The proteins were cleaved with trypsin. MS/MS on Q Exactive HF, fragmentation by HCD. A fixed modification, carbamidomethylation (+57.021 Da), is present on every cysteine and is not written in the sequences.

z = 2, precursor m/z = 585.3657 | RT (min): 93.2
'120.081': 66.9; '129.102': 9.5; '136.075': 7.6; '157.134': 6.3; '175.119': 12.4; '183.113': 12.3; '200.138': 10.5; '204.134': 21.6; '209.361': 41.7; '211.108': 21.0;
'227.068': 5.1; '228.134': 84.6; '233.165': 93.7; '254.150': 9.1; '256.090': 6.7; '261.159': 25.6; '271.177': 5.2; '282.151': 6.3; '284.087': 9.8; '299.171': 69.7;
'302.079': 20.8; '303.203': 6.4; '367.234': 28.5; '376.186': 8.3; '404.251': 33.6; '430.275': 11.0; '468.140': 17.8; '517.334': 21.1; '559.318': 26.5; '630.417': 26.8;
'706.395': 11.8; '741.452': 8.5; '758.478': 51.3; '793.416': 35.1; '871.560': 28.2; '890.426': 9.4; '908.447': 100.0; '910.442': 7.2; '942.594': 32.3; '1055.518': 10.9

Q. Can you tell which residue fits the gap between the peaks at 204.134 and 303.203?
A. The peaks are 99.069 apart, matching valine (V) with residue mass 99.068.

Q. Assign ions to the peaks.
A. 129.102 (y1-H2O), 200.138 (a2), 204.134 (y2), 211.108 (b2-NH3), 228.134 (b2), 271.177 (a3), 299.171 (b3), 303.203 (y3), 404.251 (y4), 517.334 (y5), 630.417 (y6), 741.452 (y7-NH3), 758.478 (y7), 871.560 (y8), 942.594 (y9)

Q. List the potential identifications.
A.
* LNALQIITVGK (prob. 99%)
Probable second peptide in the scan: LFDSFEAALR (2+), giving 175.119 (y1), 261.159 (b2), 376.186 (b3), 430.275 (y4), 559.318 (y5), 793.416 (y7), 908.447 (y8), 1055.518 (y9)